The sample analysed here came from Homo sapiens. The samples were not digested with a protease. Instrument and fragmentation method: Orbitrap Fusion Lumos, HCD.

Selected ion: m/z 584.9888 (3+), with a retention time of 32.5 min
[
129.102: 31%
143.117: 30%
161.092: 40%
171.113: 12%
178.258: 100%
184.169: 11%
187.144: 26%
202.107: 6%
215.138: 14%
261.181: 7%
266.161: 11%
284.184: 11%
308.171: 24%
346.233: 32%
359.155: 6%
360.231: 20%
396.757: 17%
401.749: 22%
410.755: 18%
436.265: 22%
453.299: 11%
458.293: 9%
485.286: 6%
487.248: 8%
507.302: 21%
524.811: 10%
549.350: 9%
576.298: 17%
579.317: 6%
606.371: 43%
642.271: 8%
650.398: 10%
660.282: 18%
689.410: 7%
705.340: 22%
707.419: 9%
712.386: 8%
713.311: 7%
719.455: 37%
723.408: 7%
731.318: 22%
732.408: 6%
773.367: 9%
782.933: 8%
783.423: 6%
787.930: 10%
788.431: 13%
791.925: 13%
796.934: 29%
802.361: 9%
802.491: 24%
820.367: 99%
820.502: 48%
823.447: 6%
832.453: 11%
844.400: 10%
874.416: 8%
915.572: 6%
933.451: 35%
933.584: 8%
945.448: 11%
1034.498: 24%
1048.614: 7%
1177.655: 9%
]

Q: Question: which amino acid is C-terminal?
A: A, that is, alanine.

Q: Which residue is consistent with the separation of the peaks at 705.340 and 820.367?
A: Delta = 115.027; match: aspartate (D) (residue mass 115.027).

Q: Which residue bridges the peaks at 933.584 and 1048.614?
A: gap=115.030; residue=aspartate (D); residue mass=115.027

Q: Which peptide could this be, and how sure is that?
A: AVHKAVLTIDEKGTEAA
Confidence: very strong
Competing matches: none close

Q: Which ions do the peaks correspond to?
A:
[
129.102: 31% [unassigned]
143.117: 30% [a2+]
161.092: 40% [y2+]
171.113: 12% [b2+]
178.258: 100% [unassigned]
184.169: 11% [unassigned]
187.144: 26% [int LT-CO]
202.107: 6% [unassigned]
215.138: 14% [int LT]
261.181: 7% [unassigned]
266.161: 11% [int HK]
284.184: 11% [unassigned]
308.171: 24% [b3+]
346.233: 32% [unassigned]
359.155: 6% [int GTEA]
360.231: 20% [b7++]
396.757: 17% [unassigned]
401.749: 22% [b8-H2O++]
410.755: 18% [b8++]
436.265: 22% [b4+]
453.299: 11% [unassigned]
458.293: 9% [b9-H2O++]
485.286: 6% [unassigned]
487.248: 8% [unassigned]
507.302: 21% [b5+]
524.811: 10% [b10++]
549.350: 9% [unassigned]
576.298: 17% [y6+]
579.317: 6% [p-NH3+++]
606.371: 43% [b6+]
642.271: 8% [unassigned]
650.398: 10% [unassigned]
660.282: 18% [unassigned]
689.410: 7% [unassigned]
705.340: 22% [y7+]
707.419: 9% [unassigned]
712.386: 8% [unassigned]
713.311: 7% [unassigned]
719.455: 37% [b7+]
723.408: 7% [unassigned]
731.318: 22% [unassigned]
732.408: 6% [b14++]
773.367: 9% [unassigned]
782.933: 8% [unassigned]
783.423: 6% [unassigned]
787.930: 10% [b15-H2O++]
788.431: 13% [b15-H2O++ isotope]
791.925: 13% [y15++]
796.934: 29% [b15++]
802.361: 9% [y8-H2O+]
802.491: 24% [b8-H2O+]
820.367: 99% [y8+]
820.502: 48% [b8+]
823.447: 6% [b16-H2O++]
832.453: 11% [b16++]
844.400: 10% [unassigned]
874.416: 8% [unassigned]
915.572: 6% [b9-H2O+]
933.451: 35% [y9+]
933.584: 8% [b9+]
945.448: 11% [unassigned]
1034.498: 24% [y10+]
1048.614: 7% [b10+]
1177.655: 9% [b11+]
]

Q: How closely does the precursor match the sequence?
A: Calculated m/z 584.9879 implies an error of +1.6 ppm.

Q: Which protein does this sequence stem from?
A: Alpha-1-antitrypsin (SERPINA1, P01009), residues 356 to 372.

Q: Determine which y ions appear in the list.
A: y2, y6, y7, y8, y9, y10 and y15.